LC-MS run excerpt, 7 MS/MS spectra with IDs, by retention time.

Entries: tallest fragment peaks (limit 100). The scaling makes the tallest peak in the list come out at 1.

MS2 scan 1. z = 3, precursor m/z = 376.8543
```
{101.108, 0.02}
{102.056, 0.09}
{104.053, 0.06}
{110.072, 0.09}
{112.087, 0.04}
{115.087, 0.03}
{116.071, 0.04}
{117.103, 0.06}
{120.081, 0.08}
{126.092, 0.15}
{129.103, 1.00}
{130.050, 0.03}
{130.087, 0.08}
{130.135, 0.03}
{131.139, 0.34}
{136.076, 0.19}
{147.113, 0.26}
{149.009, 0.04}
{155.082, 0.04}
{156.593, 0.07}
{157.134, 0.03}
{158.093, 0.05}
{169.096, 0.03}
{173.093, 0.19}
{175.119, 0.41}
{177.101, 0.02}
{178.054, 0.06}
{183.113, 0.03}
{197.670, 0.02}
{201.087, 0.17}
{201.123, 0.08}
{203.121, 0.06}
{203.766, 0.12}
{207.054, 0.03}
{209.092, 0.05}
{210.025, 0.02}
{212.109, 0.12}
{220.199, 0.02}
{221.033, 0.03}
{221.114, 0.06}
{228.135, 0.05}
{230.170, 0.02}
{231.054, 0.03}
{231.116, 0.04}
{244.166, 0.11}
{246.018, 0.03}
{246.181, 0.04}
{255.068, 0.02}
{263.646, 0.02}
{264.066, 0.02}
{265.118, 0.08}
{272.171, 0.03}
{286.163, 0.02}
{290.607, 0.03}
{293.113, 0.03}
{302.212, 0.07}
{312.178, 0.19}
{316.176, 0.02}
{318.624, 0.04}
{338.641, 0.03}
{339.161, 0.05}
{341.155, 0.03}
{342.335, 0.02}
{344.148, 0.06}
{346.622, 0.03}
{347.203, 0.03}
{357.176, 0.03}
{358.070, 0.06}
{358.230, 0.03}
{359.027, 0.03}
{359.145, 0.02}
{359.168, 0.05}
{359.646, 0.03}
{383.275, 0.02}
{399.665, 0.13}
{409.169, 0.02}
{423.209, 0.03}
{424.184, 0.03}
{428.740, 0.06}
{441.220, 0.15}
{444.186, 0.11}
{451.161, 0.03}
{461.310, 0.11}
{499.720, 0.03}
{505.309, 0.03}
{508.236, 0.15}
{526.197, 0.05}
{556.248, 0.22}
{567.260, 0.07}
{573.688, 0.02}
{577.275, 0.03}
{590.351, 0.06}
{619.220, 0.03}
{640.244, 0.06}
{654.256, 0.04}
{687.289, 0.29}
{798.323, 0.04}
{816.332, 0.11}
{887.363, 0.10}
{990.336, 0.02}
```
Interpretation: LKAEMDEHR, firm
Assignments:
y(1): 175.119
y(2): 312.178
y(2)²⁺: 156.593
y(3): 441.220
y(3)²⁺: 221.114
y(4): 556.248
y(5): 687.289
y(5)²⁺: 344.148
y(6): 816.332
y(7): 887.363
y(7)²⁺: 444.186
y(8)²⁺: 508.236
y(8)³⁺: 339.161
y(1)-NH3: 158.093
y(3)-H2O: 423.209
y(3)-H2O²⁺: 212.109
y(6)-H2O: 798.323
y(6)-H2O²⁺: 399.665
y(8)-NH3²⁺: 499.720
imm(K): 101.108
imm(E): 102.056
imm(M): 104.053
imm(H): 110.072
imm(R-NH3): 112.087

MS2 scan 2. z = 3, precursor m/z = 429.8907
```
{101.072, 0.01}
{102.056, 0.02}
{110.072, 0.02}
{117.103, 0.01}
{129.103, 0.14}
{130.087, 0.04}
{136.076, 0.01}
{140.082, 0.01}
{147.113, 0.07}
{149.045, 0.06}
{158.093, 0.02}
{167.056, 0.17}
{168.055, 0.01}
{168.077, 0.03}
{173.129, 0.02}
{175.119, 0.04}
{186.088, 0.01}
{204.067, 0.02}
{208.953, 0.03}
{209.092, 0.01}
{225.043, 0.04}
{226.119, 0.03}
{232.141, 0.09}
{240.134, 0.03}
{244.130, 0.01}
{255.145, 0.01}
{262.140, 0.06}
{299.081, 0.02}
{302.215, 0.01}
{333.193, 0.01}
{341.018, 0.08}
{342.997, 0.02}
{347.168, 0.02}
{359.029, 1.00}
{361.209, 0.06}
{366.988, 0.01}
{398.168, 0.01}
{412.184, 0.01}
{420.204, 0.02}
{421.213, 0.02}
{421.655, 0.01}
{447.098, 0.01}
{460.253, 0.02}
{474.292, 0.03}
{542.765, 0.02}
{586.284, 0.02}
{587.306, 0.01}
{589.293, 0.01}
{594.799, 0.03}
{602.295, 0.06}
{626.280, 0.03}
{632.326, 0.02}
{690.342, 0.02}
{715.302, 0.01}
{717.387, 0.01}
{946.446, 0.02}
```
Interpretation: VNKDNNEIVDK, good
Protein match: Active breakpoint cluster region-related protein (ABR, Q12979)
Organism: Homo sapiens
Assignments:
y(1): 147.113
y(2): 262.140
y(3): 361.209
y(4): 474.292
y(6): 717.387
y(8): 946.446
y(10)²⁺: 594.799
y(1)-H2O: 129.103
y(1)-NH3: 130.087
y(2)-H2O: 244.130
y(10)-NH3²⁺: 586.284
imm(E): 102.056

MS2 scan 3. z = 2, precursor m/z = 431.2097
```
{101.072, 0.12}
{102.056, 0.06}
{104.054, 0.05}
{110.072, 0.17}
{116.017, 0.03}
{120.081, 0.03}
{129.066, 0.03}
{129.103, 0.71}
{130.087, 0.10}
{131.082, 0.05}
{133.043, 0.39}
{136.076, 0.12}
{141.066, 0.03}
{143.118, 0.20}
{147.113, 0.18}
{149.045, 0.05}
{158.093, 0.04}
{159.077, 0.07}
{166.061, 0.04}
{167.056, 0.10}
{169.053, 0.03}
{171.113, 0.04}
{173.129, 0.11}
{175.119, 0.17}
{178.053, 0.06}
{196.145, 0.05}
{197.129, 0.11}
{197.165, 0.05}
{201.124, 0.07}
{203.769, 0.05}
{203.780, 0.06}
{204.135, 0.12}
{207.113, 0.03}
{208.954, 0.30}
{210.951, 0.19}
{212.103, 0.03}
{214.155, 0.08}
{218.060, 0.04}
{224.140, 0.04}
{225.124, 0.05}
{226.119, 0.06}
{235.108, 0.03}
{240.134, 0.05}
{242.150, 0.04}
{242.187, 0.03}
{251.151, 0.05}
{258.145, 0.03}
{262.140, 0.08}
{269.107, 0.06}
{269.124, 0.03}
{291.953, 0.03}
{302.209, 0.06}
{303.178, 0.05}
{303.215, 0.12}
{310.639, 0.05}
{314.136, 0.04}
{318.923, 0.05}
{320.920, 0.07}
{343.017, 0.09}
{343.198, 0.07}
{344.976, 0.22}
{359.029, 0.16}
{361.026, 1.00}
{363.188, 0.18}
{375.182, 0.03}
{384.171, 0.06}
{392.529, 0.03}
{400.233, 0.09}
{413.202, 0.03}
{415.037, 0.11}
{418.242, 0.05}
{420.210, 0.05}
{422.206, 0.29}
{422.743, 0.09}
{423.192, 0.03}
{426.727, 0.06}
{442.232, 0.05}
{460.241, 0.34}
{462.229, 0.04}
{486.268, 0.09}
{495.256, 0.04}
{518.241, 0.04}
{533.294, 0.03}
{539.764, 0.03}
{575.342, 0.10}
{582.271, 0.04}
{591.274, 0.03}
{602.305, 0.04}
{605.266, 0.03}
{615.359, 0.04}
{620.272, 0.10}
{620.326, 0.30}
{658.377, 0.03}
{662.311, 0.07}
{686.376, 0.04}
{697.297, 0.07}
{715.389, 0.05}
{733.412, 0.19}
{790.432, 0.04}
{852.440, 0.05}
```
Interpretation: QLC(cam)PTDK, firm
Protein match: Unconventional myosin-Ig (MYO1G, B0I1T2)
Organism: Homo sapiens
Assignments:
y(1): 147.113
y(2): 262.140
y(3): 363.188
y(4): 460.241
y(5): 620.272
y(5)²⁺: 310.639
b(2): 242.150
y(1)-H2O: 129.103
y(1)-NH3: 130.087
y(4)-H2O: 442.232
b(2)-H2O: 224.140
b(2)-NH3: 225.124
b(3)-H2O: 384.171
b(5)-H2O: 582.271
b(6)-H2O: 697.297
a(1): 101.072
a(2): 214.155
precursor-H2O²⁺: 422.206
imm(C(cam)): 133.043

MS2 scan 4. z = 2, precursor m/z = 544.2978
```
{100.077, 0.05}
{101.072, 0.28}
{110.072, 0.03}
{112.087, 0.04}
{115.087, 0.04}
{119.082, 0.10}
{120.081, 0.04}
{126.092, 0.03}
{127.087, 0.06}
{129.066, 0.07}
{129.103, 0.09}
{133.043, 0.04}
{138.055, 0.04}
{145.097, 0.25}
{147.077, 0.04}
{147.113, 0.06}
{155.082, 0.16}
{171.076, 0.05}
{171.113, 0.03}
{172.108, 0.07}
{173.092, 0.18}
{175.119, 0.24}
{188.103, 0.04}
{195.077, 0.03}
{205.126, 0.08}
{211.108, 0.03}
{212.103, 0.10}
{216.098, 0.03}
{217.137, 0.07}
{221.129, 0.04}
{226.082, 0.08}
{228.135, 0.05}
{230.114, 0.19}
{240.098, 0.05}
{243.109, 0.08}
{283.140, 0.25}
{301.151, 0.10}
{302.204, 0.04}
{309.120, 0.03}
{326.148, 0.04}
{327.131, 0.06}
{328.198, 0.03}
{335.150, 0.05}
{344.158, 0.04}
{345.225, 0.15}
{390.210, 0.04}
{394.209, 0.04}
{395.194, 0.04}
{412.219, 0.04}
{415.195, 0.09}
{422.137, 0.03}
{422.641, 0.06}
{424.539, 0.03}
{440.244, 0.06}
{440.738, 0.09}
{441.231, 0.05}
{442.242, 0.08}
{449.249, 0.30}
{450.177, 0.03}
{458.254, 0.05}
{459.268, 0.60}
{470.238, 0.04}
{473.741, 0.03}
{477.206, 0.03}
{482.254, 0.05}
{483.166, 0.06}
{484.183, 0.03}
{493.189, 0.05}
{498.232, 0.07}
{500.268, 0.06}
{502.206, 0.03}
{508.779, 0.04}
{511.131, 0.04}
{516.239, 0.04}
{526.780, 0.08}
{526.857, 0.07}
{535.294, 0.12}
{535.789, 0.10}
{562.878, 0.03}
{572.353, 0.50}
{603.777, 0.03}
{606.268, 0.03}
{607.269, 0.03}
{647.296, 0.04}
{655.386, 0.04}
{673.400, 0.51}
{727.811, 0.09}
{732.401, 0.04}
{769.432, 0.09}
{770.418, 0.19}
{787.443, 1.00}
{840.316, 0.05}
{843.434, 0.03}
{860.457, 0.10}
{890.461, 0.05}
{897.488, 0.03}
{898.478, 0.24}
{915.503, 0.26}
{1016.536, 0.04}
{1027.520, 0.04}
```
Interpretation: ATGAAAAEAKAR, good
Protein match: ATP-binding cassette sub-family F member 1 (ABCF1, Q8NE71)
Organism: Homo sapiens
Assignments:
y(1): 175.119
y(8): 787.443
y(10): 915.503
y(10)²⁺: 458.254
y(11)²⁺: 508.779
b(2): 173.092
b(3): 230.114
b(4): 301.151
y(8)-H2O: 769.432
y(8)-NH3: 770.418
y(10)-H2O: 897.488
y(10)-NH3: 898.478
y(10)-H2O²⁺: 449.249
y(11)-NH3²⁺: 500.268
b(2)-H2O: 155.082
b(3)-H2O: 212.103
b(4)-H2O: 283.140
a(2): 145.097
precursor-H2O²⁺: 535.294
precursor-NH3²⁺: 535.789
internal GA-CO: 101.072
internal GA: 129.066
imm(R-NH3): 112.087

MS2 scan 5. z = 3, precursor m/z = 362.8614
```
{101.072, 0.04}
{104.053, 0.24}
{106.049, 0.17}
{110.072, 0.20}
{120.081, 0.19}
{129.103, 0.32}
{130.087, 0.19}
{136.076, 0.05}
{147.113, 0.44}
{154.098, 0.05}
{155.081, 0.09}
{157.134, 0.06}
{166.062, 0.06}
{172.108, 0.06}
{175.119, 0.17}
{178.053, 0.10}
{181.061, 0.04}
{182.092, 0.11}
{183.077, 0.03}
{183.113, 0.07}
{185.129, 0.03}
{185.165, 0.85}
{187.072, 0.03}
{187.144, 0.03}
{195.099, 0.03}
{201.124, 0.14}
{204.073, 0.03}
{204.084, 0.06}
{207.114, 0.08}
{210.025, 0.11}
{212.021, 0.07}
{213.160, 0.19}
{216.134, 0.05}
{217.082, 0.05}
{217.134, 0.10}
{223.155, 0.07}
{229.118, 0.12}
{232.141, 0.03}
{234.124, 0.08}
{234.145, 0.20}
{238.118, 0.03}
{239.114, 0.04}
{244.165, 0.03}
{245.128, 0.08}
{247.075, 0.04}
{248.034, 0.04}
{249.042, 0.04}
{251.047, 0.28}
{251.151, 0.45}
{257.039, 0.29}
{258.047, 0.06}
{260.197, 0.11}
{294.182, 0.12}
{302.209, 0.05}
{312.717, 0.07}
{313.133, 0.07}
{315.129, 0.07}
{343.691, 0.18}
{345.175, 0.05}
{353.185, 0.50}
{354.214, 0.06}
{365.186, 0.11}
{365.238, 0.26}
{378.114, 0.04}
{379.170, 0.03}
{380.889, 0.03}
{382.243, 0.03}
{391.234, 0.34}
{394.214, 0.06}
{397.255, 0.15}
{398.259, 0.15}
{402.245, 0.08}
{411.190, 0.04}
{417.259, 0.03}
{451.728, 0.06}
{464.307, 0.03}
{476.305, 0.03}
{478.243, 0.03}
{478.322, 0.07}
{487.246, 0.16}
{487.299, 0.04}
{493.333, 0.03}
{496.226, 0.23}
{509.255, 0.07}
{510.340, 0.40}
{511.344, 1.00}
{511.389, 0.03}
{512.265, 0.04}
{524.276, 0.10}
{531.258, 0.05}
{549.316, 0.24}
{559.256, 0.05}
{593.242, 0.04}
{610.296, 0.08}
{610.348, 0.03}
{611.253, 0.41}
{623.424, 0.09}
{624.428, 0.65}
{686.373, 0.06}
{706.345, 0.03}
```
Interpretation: LADTHFVQR, good
Protein match: DNA-directed RNA polymerase III subunit RPC3 (POLR3C, Q9BUI4)
Organism: Homo sapiens
Assignments:
y(1): 175.119
y(3): 402.245
y(4): 549.316
y(5): 686.373
y(5)²⁺: 343.691
y(6)²⁺: 394.214
y(7)²⁺: 451.728
y(8)²⁺: 487.246
b(2): 185.129
y(8)-H2O²⁺: 478.243
a(2): 157.134
imm(Q): 101.072
imm(H): 110.072
imm(F): 120.081

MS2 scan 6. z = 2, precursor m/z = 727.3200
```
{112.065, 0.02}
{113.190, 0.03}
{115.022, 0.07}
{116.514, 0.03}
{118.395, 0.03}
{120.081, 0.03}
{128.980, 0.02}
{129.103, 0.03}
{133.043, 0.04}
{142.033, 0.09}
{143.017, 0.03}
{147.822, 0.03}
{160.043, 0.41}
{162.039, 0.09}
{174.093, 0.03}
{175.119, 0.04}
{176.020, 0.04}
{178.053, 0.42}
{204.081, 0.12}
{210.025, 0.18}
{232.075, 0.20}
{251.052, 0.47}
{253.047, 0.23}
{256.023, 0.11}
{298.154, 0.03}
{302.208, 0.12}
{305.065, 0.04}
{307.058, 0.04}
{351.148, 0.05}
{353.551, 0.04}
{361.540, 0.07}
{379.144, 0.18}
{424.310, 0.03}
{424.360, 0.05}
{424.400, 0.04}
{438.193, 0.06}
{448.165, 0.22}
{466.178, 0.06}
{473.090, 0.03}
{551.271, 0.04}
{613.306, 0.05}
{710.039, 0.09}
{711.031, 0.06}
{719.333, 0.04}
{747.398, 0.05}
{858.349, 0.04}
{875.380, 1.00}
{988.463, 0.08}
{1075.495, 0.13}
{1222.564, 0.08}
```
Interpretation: C(cam)AFSIPNNC(cam)SGAR, good
Protein match: Serine/threonine-protein kinase D2 (PRKD2, Q9BZL6)
Organism: Homo sapiens
Assignments:
y(1): 175.119
y(8): 875.380
y(8)²⁺: 438.193
y(9): 988.463
y(10): 1075.495
y(11): 1222.564
b(2): 232.075
b(3): 379.144
b(4): 466.178
y(8)-NH3: 858.349
b(4)-H2O: 448.165
a(1): 133.043
a(2): 204.081
a(3): 351.148
imm(F): 120.081

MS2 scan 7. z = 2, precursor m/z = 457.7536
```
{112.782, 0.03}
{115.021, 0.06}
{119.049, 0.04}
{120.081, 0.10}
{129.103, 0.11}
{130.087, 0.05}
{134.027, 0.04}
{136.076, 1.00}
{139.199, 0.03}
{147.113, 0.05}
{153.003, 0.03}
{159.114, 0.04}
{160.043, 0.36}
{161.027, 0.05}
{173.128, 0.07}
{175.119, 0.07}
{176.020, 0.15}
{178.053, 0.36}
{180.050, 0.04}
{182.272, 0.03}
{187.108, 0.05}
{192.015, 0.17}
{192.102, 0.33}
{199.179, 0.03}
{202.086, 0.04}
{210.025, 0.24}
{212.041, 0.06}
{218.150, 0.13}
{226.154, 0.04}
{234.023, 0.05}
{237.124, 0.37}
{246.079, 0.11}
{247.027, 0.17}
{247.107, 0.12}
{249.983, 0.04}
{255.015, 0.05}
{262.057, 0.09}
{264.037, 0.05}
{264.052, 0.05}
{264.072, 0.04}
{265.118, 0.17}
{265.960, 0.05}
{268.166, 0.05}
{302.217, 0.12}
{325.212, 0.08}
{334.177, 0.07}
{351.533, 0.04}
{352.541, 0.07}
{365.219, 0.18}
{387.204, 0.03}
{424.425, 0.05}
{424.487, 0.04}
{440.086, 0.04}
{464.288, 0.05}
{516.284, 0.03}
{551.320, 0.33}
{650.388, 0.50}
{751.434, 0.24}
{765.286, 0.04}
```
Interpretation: YTVSVFAK, firm
Protein match: Tyrosine-protein kinase BTK (BTK, Q06187)
Organism: Homo sapiens
Assignments:
y(1): 147.113
y(2): 218.150
y(3): 365.219
y(4): 464.288
y(5): 551.320
y(6): 650.388
y(7): 751.434
b(2): 265.118
y(1)-H2O: 129.103
y(1)-NH3: 130.087
b(2)-H2O: 247.107
a(2): 237.124
internal VS-CO: 159.114
internal VS: 187.108
internal SVF: 334.177
imm(F): 120.081
imm(Y): 136.076

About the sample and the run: This one is from Homo sapiens. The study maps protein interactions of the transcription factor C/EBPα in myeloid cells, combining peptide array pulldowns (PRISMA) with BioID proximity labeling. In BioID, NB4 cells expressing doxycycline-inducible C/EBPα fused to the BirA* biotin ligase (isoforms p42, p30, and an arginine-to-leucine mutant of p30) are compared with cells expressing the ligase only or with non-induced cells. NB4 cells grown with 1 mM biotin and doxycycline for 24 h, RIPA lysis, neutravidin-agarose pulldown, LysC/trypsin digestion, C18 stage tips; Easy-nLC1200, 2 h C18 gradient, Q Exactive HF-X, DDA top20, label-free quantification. The sample: strain: NB4; material: cells; genotype: BirA* ligase only (control); extract: neutravidin pulldown of biotinylated proteins; method: BioID, label-free DDA, Q Exactive HF-X. Digest: trypsin. The spectra were recorded with HCD fragmentation.